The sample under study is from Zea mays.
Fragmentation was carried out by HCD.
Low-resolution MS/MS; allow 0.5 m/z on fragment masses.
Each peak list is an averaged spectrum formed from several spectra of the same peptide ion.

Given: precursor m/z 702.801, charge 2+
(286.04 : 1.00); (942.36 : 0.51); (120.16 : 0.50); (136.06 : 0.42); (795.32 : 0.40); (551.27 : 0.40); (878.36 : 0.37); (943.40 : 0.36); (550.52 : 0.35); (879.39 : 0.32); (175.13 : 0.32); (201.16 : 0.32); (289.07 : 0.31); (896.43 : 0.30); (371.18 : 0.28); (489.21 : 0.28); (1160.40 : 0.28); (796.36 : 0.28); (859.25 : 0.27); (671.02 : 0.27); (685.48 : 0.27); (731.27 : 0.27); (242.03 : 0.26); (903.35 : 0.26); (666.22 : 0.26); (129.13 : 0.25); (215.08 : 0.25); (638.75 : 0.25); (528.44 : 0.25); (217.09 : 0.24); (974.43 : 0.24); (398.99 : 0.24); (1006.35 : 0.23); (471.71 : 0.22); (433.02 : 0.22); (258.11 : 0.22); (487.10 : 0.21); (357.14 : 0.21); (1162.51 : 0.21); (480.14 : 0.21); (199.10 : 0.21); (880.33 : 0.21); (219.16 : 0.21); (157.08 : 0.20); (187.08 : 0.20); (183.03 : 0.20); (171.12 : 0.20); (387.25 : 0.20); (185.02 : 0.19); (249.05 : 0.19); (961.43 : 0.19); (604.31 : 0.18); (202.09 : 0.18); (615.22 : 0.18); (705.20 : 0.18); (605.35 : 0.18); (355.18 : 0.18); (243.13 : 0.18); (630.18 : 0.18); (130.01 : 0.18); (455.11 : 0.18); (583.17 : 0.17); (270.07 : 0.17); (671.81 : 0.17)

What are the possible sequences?
LGDIM[Oxidation]EM[Oxidation]M[Oxidation]FGGR - 99%

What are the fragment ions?
120.16 F immonium, 157.08 y1-H2O, 171.12 b2, 175.13 y1, 215.08 y2-NH3, 258.11 a3, 286.04 b3, 289.07 y3, 371.18 a4, 398.99 b4, 583.17 y5, 859.25 y7, 1006.35 y8

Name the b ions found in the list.
b2, b3 and b4.

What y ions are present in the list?
y1, y3, y5, y7 and y8.